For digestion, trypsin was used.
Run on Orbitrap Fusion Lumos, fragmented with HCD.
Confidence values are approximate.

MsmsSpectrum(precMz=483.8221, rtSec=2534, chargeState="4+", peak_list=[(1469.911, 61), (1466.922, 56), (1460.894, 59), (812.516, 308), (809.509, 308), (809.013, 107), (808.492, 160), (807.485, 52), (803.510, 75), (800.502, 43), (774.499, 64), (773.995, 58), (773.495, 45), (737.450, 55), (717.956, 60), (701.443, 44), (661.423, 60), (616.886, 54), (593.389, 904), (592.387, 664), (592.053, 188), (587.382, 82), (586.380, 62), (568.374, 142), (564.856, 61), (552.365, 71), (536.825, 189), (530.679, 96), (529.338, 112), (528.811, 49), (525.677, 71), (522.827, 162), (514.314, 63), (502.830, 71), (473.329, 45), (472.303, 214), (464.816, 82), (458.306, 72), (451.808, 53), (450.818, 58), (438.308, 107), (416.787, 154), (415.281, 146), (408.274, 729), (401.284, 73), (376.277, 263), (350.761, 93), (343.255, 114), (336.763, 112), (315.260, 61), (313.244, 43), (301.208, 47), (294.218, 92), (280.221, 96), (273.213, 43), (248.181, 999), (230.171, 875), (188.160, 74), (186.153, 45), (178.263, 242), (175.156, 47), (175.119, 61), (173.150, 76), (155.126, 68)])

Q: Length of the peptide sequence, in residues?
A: The peptide is 9 residues long.

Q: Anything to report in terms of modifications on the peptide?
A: Yes. To be listed: a TMT 6/10/11-plex tag on the N-terminus, a TMT 6/10/11-plex tag on K2, a TMT 6/10/11-plex tag on K8 and a TMT 6/10/11-plex tag on K9.

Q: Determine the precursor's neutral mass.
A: 1931.259 Da [(m/z − 1.00728) × 4].

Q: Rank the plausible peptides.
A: [+229.1629]-LK[+229.1629]EVEAAK[+229.1629]K[+229.1629]
Probability correct: 99%

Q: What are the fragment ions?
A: intact tag at 230.17 | a1 at 315.26 | b1 at 343.26 | b2(2+) at 350.76 | y1 at 376.28 | b3(2+) at 415.28 | y4(2+) at 438.31 | b4(2+) at 464.82 | y5(2+) at 502.83 | b5(2+) at 529.34 | y8(3+) at 530.68 | y6(2+) at 552.37 | b6(2+) at 564.86 | y7(2+) at 616.89

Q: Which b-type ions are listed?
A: b1, b2, b3, b4, b5 and b6.

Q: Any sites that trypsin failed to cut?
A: Yes, 2; the enzyme did not cut after K2 and K8.

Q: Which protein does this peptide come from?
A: Protein kinase C and casein kinase substrate in neurons 2 (Pacsin2, A0A8C2MPA4), residues 149 to 157; number of other genes with the same peptide: 1.